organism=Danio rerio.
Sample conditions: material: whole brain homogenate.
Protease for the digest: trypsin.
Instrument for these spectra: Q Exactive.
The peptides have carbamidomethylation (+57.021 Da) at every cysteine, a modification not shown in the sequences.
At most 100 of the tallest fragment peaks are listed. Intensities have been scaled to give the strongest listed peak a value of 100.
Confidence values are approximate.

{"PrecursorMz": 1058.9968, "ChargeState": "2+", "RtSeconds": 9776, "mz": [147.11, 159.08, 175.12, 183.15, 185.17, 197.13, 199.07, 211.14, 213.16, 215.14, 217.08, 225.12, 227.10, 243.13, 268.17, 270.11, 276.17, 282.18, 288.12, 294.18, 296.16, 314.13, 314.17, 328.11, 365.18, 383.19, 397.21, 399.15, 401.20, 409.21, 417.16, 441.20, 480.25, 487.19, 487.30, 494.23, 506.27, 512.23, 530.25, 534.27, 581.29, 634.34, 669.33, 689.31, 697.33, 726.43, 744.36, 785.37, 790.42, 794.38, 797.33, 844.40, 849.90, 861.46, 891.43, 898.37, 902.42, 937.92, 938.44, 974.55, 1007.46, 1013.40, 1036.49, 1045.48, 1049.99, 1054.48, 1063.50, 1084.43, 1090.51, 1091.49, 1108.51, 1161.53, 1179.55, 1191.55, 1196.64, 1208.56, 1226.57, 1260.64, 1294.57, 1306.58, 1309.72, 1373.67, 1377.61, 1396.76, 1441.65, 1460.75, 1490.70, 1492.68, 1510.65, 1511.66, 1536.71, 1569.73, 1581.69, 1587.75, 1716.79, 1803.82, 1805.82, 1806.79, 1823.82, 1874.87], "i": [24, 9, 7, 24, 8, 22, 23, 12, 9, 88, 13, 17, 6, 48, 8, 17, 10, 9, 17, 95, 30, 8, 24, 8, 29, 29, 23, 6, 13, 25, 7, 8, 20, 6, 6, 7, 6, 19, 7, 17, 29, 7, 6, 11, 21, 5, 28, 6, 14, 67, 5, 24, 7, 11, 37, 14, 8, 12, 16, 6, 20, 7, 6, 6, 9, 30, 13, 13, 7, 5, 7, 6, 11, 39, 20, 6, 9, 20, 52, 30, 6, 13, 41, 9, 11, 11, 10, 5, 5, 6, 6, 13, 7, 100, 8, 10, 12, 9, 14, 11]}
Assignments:
m/z 147.11: y1
m/z 294.18: y2
m/z 409.21: y3
m/z 480.25: y4
m/z 581.29: y5
m/z 744.36: y6
m/z 891.43: y7
m/z 1054.48: y8
m/z 1191.55: y9
m/z 1306.58: y10
m/z 1377.61: y11
m/z 689.31: y11²⁺
m/z 1490.70: y12
m/z 1587.75: y13
m/z 794.38: y13²⁺
m/z 1716.79: y14
m/z 1803.82: y15
m/z 902.42: y15²⁺
m/z 1874.87: y16
m/z 243.13: b2
m/z 314.17: b3
m/z 401.20: b4
m/z 530.25: b5
m/z 1063.50: b10
m/z 1226.57: b11
m/z 1536.71: b13
m/z 1823.82: b16
m/z 276.17: y2-H2O
m/z 1569.73: y13-H2O
m/z 785.37: y13-H2O²⁺
m/z 849.90: y14-H2O²⁺
m/z 225.12: b2-H2O
m/z 296.16: b3-H2O
m/z 383.19: b4-H2O
m/z 512.23: b5-H2O
m/z 1208.56: b11-H2O
m/z 1805.82: b16-H2O
m/z 215.14: a2
m/z 1049.99: p-H2O²⁺
m/z 159.08: int(AS)
m/z 183.15: int(PI-CO)
m/z 199.07: int(SE-H2O)
m/z 211.14: int(PI)
m/z 217.08: int(SE)
m/z 227.10: int(EP)
m/z 270.11: int(ASE-H2O)
m/z 288.12: int(ASE)
m/z 314.13: int(SEP)
m/z 397.21: int(PIAD)
m/z 487.19: int(ADHY)
m/z 534.27: int(PIADH)
m/z 697.33: int(PIADHY)
Call: EIASEPIADHYFYTADFK
Confidence: very strong
Modifications: none | Calculated mass: 2115.9789 Da | Precursor mass error: +0.1 ppm | Bonds covered: 16 of 17 | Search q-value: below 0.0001 | Protein: Matrilin-1 (matn1, A5WWJ4) | Position in protein: 414-431 | Stretches of unproven order: E1-I2
Probable co-eluting peptide: VIESTQSLGNDLAGVM(+15.99)ALQR, charge 2, m/z 1059.55; its peaks: y1 175.12, b2 213.16, y4 487.30, y5 634.34, y7 790.42, y8 861.46, y9 974.55, y12 1260.64, y14 1460.75